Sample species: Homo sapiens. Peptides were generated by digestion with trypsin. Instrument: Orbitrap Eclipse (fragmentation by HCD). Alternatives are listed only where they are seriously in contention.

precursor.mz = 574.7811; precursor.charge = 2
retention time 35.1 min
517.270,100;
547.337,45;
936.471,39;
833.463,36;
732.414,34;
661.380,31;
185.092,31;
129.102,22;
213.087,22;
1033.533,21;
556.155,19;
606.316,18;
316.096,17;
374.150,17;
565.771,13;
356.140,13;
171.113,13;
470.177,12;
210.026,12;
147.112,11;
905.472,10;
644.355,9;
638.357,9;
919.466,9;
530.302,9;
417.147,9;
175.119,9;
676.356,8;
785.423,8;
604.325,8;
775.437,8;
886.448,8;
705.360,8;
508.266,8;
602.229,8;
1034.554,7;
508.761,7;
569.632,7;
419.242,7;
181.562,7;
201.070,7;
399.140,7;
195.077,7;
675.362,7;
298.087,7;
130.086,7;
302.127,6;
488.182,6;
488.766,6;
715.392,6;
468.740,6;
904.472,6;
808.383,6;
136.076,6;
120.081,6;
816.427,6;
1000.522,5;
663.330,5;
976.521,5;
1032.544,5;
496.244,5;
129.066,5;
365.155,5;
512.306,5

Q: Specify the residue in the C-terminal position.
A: K, lysine.

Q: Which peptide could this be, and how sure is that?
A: DPCTANPFRK
Confidence: 0.99

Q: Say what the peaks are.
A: immonium F 120.081; y1-H2O 129.102; y1-NH3 130.086; y1 147.112; a2 185.092; b2-H2O 195.077; int PC 201.070; b2 213.087; b3-H2O 298.087; b3 316.096; b4-H2O 399.140; b4 417.147; y8 2+ 468.740; b5-H2O 470.177; b5 488.182; y9-H2O 2+ 508.266; y9-NH3 2+ 508.761; y9 2+ 517.270; y4-NH3 530.302; y4 547.337; prec-H2O 2+ 565.771; b6 602.229; y5-NH3 644.355; y5 661.380; y6-NH3 715.392; y6 732.414; y7-NH3 816.427; y7 833.463; y8 936.471; y9 1033.533

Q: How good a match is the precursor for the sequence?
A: We calculate m/z 574.7795, so the error is +2.8 ppm.

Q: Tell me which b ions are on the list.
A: b2, b3, b4, b5 and b6.